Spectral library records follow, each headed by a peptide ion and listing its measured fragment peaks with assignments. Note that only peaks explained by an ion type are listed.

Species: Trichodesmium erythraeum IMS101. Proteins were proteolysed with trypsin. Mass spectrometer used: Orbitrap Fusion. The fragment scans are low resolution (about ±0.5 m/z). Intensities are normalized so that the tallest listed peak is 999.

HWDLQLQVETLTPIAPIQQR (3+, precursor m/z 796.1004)
175.12 104 y1
324.17 80 b2
397.19 136 b6++
439.17 81 b3
544.27 94 y4
552.28 132 b4
575.17 88 b9++
624.30 113 y5-NH3
641.31 297 y5
642.36 139 y5 isotope
680.30 232 b5
681.27 128 b5 isotope
712.43 317 y6
713.36 131 y6 isotope
793.31 183 b6
825.38 98 y7
873.49 133 b15++
921.40 257 b7
922.48 999 y8
1020.52 104 b8
1023.55 236 y9
1024.52 108 y9 isotope
1149.56 80 b9
P(correct): 0.99

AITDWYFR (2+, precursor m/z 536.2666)
136.07 90 Imm-Y
157.12 896 a2
159.05 233 Imm-W
167.08 106 b2-H2O
175.11 250 y1
185.18 476 b2
305.15 163 y2-NH3
322.12 123 y2
468.16 108 y3-NH3
485.20 261 y3
486.24 109 y3 isotope
654.28 102 y4-NH3
671.25 983 y4
672.31 389 y4 isotope
786.34 313 y5
787.29 144 y5 isotope
887.38 999 y6
888.33 487 y6 isotope
P(correct): 0.99

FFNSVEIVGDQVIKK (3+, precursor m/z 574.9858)
129.03 613 y1-H2O
267.15 908 a2
275.12 241 y2
388.26 173 y3
614.29 169 y11++
615.37 187 y5
730.38 194 y6
787.39 999 y7
886.48 681 y8
887.45 482 y8 isotope
999.55 349 y9
1128.59 493 y10
P(correct): 0.98

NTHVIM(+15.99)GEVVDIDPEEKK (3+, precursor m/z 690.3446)
275.11 385 y2
385.11 257 b7++
452.14 202 b4
630.31 999 y5
631.37 347 y5 isotope
712.35 325 b6
745.30 210 y6
858.46 195 y7
898.32 610 b8 or b16++
973.44 347 y8
P(correct): 0.99

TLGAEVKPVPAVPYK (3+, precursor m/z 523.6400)
129.12 329 y1-H2O
147.19 125 y1
187.18 999 a2
197.13 54 b2-H2O
215.09 171 b2
272.14 113 b3
310.14 102 y2
325.25 72 b4-H2O
407.20 786 y3
408.20 184 y3 isotope
436.23 78 y8++
506.32 55 y4
532.24 186 b11++
553.32 111 b6-H2O
554.27 51 b6-H2O isotope
674.34 320 y6
675.34 87 y6 isotope
677.87 81 y13++
870.46 390 y8
871.43 169 y8 isotope
998.56 82 y9
999.51 66 y9 isotope
P(correct): 0.99